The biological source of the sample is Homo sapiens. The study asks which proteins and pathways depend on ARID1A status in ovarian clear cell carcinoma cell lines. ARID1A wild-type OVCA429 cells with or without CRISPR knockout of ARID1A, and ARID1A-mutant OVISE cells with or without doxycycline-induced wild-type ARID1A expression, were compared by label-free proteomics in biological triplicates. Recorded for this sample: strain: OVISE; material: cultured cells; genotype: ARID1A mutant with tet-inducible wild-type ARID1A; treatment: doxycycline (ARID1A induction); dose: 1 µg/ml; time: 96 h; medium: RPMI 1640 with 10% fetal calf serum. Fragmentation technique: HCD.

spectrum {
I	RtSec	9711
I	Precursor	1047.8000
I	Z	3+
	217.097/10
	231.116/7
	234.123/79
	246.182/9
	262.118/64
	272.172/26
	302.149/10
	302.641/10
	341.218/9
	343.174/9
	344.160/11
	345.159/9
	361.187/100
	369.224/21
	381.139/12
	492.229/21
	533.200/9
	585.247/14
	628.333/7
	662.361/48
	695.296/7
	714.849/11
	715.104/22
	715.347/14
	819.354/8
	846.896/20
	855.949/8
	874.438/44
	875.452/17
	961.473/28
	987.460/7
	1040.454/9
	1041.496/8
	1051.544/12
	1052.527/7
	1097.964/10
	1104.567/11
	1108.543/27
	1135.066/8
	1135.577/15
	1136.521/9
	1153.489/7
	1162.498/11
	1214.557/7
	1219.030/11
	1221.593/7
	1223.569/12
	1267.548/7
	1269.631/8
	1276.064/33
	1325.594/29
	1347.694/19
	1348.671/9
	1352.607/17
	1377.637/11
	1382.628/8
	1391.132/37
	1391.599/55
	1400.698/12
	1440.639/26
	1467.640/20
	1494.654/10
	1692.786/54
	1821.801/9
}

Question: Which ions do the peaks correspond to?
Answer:
  272.17 y_2 +PR
  662.36 y_6
  874.44 y_8 +PD
  961.47 y_9 +S
  1108.54 y_10 +F
  1223.57 y_11 +D
  1352.61 y_12 +E
  1467.64 y_13 +D
  1692.79 y_15 +PK
  846.90 y_15^2
  1040.45 y_18^2 +EEE
  1097.96 y_19^2 +D
  1162.50 y_20^2 +E
  1219.03 y_21^2 +L
  1276.06 y_22^2 +N
  1325.59 y_23^2 +V
  1391.13 y_24^2 +M
  1440.64 y_25^2 +V
  262.12 b_2 +NF
  361.19 b_3 +V
  492.23 b_4 +M
  1153.49 y_20-H2O^2
  1267.55 y_22-NH3^2
  343.17 b_3-H2O
  344.16 b_3-NH3
  234.12 a_2
  231.12 int(VM)
  345.16 int(MVN)
  585.25 int(PKDED)

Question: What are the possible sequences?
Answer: NFVMVNLEDEEEPKDEDFSPDGGYIPR (99%)